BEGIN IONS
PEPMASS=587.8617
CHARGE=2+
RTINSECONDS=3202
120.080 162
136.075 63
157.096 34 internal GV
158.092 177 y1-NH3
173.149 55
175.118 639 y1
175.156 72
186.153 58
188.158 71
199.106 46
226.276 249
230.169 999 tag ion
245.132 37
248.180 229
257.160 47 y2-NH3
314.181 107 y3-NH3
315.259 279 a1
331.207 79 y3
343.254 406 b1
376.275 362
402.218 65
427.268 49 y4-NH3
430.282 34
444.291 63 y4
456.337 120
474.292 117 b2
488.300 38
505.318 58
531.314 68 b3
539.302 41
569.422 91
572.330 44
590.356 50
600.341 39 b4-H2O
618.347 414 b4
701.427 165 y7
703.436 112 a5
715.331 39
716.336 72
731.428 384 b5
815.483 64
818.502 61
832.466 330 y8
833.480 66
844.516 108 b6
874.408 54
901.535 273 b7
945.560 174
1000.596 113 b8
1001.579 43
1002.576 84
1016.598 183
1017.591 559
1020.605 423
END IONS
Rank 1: [TMT6plex]-LMGSILGVR
Confidence: 0.99
Monoisotopic mass: 1173.7107 Da; Precursor error: -1.5 ppm; Matched intensity: 57%; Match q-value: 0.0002; Species: Homo sapiens; Precursor neutral mass: 1173.709 Da

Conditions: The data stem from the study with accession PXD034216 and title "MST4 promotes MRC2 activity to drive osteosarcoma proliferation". Sample source (organism): Homo sapiens. Recorded for this sample: strain: SaOS-2; material: osteosarcoma cells; tmt mix: MST4 overexpression and empty vector control, three replicates each. The protease used was trypsin. Instrument and fragmentation method: Orbitrap Fusion, HCD.